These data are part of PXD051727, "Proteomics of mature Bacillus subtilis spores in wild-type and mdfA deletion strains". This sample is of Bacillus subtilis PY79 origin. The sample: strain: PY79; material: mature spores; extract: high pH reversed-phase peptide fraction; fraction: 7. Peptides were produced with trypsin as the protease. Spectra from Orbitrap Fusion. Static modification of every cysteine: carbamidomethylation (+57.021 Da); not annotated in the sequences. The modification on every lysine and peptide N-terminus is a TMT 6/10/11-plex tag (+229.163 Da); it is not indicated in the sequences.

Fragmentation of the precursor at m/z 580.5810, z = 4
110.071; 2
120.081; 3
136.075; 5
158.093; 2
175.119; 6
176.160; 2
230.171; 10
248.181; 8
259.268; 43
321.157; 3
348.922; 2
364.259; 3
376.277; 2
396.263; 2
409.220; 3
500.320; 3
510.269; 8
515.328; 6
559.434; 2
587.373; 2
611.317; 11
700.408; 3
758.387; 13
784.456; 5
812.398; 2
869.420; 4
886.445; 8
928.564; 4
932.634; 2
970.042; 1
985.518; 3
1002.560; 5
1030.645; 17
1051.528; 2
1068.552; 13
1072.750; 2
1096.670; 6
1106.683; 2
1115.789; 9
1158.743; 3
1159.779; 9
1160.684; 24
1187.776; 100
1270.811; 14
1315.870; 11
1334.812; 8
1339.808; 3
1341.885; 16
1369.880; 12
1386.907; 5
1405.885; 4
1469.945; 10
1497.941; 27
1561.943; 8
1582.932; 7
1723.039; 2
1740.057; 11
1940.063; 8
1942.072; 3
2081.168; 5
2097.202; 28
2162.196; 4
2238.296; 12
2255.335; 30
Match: KKQDM(ox)VQFTTAYR [confident]
Elemental formula: C95[13C]12H174N23[15N]3O28S
Calculated mass: 2318.3025 Da
Mass error: -3.3 ppm
Cleavages seen: 9 of 12
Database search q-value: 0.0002
Protein's organism: Bacillus subtilis
Measured neutral mass: 2318.295 Da
Fragment annotation:
120.081 imm. F
136.075 imm. Y
158.093 y(1)-NH3
175.119 y(1)
230.171 intact tag
321.157 y(2)-NH3
409.220 y(3)
510.269 y(4)
559.434 a(1)
611.317 y(5)
758.387 y(6)
869.420 y(7)-NH3
886.445 y(7)
985.518 y(8)
1068.552 y(9)-CH4SO
1072.750 b(3)
1159.779 a(4)
1187.776 b(4)
1270.811 b(5)-CH4SO
1334.812 b(5)
1369.880 b(6)-CH4SO
1497.941 b(7)-CH4SO
1561.943 b(7)